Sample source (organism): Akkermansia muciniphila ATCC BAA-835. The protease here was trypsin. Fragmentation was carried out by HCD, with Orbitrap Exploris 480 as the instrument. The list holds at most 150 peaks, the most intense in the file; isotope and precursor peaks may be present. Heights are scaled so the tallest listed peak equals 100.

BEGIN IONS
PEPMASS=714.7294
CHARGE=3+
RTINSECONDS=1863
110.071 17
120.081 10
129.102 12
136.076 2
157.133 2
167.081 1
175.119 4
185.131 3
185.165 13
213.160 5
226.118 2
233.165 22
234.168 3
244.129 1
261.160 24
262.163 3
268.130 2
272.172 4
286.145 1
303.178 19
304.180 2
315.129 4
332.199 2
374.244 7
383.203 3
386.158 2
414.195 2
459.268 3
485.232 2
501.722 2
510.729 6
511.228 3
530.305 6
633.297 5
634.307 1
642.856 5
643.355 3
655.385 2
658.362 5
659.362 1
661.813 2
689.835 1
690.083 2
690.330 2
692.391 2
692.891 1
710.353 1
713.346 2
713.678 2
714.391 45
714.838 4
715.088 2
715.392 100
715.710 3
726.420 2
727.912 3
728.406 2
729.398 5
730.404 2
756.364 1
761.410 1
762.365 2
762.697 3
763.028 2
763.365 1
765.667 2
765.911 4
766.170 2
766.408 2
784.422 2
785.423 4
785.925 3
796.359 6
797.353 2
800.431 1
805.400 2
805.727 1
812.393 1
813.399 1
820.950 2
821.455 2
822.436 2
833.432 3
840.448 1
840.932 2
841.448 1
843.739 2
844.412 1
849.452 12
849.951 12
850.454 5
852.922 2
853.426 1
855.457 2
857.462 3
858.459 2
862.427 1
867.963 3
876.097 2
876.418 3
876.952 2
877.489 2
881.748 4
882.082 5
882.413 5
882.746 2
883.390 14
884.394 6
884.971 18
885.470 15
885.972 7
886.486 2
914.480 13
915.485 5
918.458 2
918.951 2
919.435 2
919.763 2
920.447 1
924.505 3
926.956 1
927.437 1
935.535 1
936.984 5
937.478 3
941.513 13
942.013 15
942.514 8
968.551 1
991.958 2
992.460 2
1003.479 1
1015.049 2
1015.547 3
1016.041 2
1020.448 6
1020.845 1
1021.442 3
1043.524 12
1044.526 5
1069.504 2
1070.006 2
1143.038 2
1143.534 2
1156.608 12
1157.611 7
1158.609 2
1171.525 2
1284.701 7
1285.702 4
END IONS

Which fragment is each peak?
y1 175.119, y4 459.268, y5 530.305, y6 658.362, y7 729.398, y8 800.431, y9 857.462, y10 914.480, y11 1043.524, y12 1156.608, y13 1284.701, y13²⁺ 642.856, y14²⁺ 692.391, y15²⁺ 727.912, y16²⁺ 785.423, y18²⁺ 849.452, y19²⁺ 884.971, y20²⁺ 941.513, y21²⁺ 1015.049, b2 261.160, b3 374.244, y18-NH3²⁺ 840.932, b10-H2O 968.551, a2 233.165, internal LA-CO 157.133, internal LA 185.131, internal AGAD 315.129, internal FLA 332.199, Imm-F 120.081, a2 M+1 234.168, b2 M+1 262.163, y13²⁺ M+1 643.355, y6 M+1 659.362, y14²⁺ M+1 692.891, y7 M+1 730.404, y16²⁺ M+1 785.925, y18²⁺ M+1 849.951, y18²⁺ M+2 850.454, y9 M+1 858.459, y19²⁺ M+1 885.470, y19²⁺ M+2 885.972, y10 M+1 915.485, y20²⁺ M+1 942.013, y20²⁺ M+2 942.514, y21²⁺ M+1 1015.547, y21²⁺ M+2 1016.041, y11 M+1 1044.526, y12 M+1 1157.611, y12 M+2 1158.609, y13 M+1 1285.702

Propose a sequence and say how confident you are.
  LFLAGADAVKLEGGAAQAGNIR [99%]

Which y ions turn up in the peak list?
y1, y4, y5, y6, y7, y8, y9, y10, y11, y12, y13, y14, y15, y16, y18, y19, y20 and y21.